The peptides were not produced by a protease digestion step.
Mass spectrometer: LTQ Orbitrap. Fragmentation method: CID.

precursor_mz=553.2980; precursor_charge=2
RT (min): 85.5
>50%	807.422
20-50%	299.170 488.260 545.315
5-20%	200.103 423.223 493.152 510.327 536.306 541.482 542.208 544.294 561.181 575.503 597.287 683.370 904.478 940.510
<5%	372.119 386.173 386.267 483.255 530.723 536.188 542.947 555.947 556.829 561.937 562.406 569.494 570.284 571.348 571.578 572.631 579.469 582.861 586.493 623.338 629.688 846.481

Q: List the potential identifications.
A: AQVPSSLGSLF (0.99)

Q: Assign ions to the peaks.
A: 807.422 is y8 | 299.170 is b3 | 200.103 is b2 | 683.370 is b7 | 940.510 is b10 | 423.223 is y4 | 536.306 is y5 | 544.294 is parent-18^2+ | 623.338 is y6 | 483.255 is b5 | 570.284 is b6

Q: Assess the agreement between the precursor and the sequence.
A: Calc. m/z 553.2980, error -0.1 ppm.

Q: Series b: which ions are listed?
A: b2, b3, b5, b6, b7 and b10.

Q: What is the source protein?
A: Armadillo repeat-containing X-linked protein 3 (ARMCX3, Q9UH62), residues 283 to 293.

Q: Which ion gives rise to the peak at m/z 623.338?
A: m/z 623.338 is due to y6, that is, the last 6 residues (SLGSLF), charge 1+.